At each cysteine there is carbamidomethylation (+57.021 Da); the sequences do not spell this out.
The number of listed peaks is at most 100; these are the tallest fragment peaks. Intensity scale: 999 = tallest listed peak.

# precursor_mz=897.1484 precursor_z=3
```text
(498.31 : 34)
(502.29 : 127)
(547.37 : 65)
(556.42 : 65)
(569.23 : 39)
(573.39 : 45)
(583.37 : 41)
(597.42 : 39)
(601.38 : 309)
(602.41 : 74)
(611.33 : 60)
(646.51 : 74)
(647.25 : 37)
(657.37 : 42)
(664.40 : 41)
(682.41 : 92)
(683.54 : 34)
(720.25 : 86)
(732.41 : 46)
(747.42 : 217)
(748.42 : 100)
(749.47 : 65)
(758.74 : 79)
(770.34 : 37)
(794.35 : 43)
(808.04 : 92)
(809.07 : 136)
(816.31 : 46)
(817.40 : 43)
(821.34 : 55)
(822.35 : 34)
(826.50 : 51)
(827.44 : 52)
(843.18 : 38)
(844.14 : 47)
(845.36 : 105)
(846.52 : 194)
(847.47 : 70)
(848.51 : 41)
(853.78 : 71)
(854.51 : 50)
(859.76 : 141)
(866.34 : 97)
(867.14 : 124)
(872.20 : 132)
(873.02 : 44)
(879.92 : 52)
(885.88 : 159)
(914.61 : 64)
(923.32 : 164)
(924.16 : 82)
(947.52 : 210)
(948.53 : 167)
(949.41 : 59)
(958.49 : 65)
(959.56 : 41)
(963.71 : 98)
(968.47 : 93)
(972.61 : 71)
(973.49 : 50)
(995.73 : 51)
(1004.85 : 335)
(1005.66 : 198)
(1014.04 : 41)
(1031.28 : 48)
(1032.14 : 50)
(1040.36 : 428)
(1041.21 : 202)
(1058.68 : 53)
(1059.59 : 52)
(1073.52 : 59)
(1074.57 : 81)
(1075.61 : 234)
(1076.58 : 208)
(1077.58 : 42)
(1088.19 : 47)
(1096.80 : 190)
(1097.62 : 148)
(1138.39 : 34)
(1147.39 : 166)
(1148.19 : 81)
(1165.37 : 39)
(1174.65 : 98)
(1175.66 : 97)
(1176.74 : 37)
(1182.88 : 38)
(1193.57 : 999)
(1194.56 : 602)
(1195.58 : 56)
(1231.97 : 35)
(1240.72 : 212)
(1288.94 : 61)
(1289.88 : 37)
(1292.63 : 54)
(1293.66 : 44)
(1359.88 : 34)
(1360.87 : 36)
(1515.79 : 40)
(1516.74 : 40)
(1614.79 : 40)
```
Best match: LPDATLAYLDKEGQVQTVTVADLTK (99%)
Modified residues: none
Precursor mass error: +0.4 ppm
Intensity explained: 41%
Bonds covered: 17 of 24
Protein: Glutaredoxin-dependent peroxiredoxin (KP509_10G056600, A0A8T2U292)
Position in protein: 78-102
Observed mass: 2688.423 Da
Residues whose order the peaks leave open: P2-A4, G13-Q14, A21-K25
Matched peaks:
y19 2+: 1040.36
y18 2+: 1004.85
b11 2+: 601.38
y10: 1075.61
y7: 747.42
y9: 947.52
y8: 846.52
y20 2+: 1096.80
y21 2+: 1147.39
y17 2+: 923.32
y24 3+: 859.76
y15 2+: 809.07
b16 2+: 872.20
b8: 845.36
y7 M+1: 748.42
y11: 1174.65
y16 2+: 866.34
b7: 682.41
b15 2+: 808.04
y6: 646.51
y8 M+1: 847.47
y5: 547.37
b9: 958.49
b6: 611.33
b10: 1073.52
b7-H2O: 664.40
b9 M+1: 959.56
b14: 1515.79
b15: 1614.79
b14 M+1: 1516.74
y13 M+1: 1360.87
y13: 1359.88
b5: 498.31
b7 M+1: 683.54

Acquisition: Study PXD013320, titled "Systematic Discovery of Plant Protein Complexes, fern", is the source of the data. Species of origin: Ceratopteris richardii. Sample details: run type: fraction series; material: frond extract; extract: native extract, size exclusion chromatography. Proteins were cut into peptides with trypsin. Spectrometer: Orbitrap Fusion. Fragment m/z values are accurate only to about 0.5.